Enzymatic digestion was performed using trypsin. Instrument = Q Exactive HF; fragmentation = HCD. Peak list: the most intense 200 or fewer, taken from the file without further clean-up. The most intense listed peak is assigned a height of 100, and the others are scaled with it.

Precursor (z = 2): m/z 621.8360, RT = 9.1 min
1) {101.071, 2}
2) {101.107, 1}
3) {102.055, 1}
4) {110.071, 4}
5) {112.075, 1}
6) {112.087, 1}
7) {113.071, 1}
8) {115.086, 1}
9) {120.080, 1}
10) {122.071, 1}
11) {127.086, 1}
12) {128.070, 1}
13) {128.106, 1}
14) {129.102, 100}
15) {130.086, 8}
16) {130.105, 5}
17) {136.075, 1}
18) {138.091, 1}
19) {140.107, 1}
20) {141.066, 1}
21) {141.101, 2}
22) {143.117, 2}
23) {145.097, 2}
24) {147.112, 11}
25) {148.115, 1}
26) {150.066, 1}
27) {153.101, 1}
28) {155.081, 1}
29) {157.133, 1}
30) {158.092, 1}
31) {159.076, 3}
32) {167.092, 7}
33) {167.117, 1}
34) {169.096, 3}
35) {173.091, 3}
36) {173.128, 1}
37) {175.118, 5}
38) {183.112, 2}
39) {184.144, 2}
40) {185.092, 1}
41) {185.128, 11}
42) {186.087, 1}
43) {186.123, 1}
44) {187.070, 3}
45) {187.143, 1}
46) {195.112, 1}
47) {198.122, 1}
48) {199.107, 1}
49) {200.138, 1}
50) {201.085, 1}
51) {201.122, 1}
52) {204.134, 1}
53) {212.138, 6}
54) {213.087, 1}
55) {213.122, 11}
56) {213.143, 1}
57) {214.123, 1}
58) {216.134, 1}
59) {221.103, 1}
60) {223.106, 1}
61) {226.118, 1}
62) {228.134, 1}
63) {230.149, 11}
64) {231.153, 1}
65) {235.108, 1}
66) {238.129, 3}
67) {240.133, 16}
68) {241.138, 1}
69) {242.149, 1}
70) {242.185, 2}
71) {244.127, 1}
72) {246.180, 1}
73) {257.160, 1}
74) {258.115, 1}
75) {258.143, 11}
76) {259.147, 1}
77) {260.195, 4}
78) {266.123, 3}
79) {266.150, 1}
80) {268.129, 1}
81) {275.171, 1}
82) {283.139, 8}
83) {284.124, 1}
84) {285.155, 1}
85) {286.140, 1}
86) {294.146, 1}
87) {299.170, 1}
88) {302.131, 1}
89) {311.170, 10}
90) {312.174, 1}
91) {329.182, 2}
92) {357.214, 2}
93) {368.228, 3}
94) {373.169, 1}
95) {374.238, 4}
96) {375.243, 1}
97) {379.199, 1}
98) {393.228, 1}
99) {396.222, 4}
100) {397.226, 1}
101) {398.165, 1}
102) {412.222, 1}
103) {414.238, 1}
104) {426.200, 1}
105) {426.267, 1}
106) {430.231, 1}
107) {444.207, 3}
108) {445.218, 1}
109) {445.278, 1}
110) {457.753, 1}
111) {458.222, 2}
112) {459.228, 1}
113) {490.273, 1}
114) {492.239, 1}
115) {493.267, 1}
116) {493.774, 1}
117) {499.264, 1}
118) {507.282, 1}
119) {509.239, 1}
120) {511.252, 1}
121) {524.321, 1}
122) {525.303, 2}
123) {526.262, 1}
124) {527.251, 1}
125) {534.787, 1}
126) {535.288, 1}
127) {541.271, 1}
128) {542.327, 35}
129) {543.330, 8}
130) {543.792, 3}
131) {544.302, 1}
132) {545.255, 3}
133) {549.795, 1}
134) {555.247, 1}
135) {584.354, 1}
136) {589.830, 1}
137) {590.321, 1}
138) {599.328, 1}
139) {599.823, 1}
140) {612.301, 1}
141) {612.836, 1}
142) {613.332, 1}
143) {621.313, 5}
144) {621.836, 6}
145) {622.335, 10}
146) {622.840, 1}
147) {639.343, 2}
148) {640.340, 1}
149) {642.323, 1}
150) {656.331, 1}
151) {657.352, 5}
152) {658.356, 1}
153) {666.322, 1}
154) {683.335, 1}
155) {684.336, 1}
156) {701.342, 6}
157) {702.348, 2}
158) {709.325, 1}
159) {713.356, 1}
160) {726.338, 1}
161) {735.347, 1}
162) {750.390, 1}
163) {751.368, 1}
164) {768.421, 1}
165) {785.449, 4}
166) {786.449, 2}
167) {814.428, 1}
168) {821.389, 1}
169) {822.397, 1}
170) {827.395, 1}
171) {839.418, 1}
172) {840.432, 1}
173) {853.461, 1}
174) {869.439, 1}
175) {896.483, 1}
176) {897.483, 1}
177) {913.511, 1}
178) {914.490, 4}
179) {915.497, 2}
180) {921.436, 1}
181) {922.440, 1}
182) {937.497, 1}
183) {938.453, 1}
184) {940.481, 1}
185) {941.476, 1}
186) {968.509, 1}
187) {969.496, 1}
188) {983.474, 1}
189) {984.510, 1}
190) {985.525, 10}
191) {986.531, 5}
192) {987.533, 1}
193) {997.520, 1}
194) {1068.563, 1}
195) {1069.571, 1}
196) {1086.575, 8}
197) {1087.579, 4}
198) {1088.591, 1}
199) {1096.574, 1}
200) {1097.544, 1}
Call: (+57.02)-VTAEKDPANLK
Conf.: 0.90
Modified residues: carbamidomethylation on the N-terminus
Mass error: -3.3 ppm
Share of listed intensity explained: 68%
Bond coverage: 10 of 10
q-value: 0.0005
Neutral mass: 1241.657 Da
Annotation: 129.102 (a1), 542.327 (y5), 240.133 (b2-H2O), 258.143 (b2), 147.112 (y1), 230.149 (a2), 985.525 (y9), 311.170 (b3-H2O), 543.330 (y5 M+1), 1086.575 (y10), 130.086 (y1-NH3), 283.139 (internal PAN), 701.342 (b6), 621.836 (p²⁺), 986.531 (y9 M+1), 130.105 (a1 M+1), 657.352 (y6), 260.195 (y2), 785.449 (y7), 914.490 (y8), 1087.579 (y10 M+1), 396.222 (internal PANL), 374.238 (y3), 543.792 (y10²⁺), 173.091 (internal TA), 444.207 (internal AEKD), 169.096 (internal PA), 525.303 (y5-NH3), 329.182 (b3), 458.222 (b4), 145.097 (internal TA-CO), 915.497 (y8 M+1), 141.101 (internal PA-CO), 786.449 (y7 M+1), 357.214 (y3-NH3), 639.343 (y6-H2O), 702.348 (b6 M+1), 242.185 (y2-H2O), 244.127 (internal KD), 398.165 (internal DPAN), 200.138 (internal NL-CO), 658.356 (y6 M+1), 493.267 (y9²⁺), 373.169 (internal EKD), 983.474 (b9), 241.138 (b2-H2O M+1), 683.335 (b6-H2O), 201.085 (internal AE), 302.131 (internal TAE), 640.340 (y6-H2O M+1), 102.055 (Imm-E), 393.228 (y7²⁺), 445.278 (y4), 284.124 (internal DPA), 869.439 (b8), 155.081 (internal TA-H2O), 231.153 (a2 M+1), 228.134 (internal NL), 312.174 (b3-H2O M+1), 259.147 (b2 M+1), 768.421 (y7-NH3), 987.533 (y9 M+2), 185.092 (internal DP-CO), 186.087 (internal AN), 213.087 (internal DP), 216.134 (internal KD-CO), 158.092 (internal AN-CO), 457.753 (y8²⁺), 896.483 (y8-H2O), 299.170 (internal ANL), 684.336 (b6-H2O M+1), 375.243 (y3 M+1), 1068.563 (y10-H2O), 148.115 (y1 M+1), 101.107 (Imm-K), 459.228 (b4 M+1), 492.239 (b9²⁺), 1088.591 (y10 M+2), 534.787 (y10-H2O²⁺), 397.226 (internal PANL M+1), 535.288 (y10-H2O²⁺ M+1)